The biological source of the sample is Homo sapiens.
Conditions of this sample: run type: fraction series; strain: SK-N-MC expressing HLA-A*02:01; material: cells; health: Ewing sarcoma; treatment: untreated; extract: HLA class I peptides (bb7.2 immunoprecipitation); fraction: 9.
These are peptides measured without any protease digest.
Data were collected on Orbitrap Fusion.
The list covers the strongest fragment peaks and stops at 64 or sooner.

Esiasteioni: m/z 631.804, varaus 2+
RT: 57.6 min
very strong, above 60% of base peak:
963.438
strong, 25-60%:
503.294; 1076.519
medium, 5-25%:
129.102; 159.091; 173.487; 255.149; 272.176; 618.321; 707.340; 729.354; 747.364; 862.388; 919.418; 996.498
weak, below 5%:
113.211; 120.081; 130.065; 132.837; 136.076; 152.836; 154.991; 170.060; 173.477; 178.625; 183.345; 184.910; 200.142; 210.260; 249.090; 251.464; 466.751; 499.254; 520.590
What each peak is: 503.294 -> y4, 618.321 -> y5, 747.364 -> y6, 862.388 -> y7, 963.438 -> y8, 1076.519 -> y9, 729.354 -> y6-H2O, 272.176 -> a2, 159.091 -> W immonium
Best match: WLTDEDTRNL
Certainty: 99%
Intensity explained: 68%
Bonds covered: 6 of 9
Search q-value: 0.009
Taxon: Homo sapiens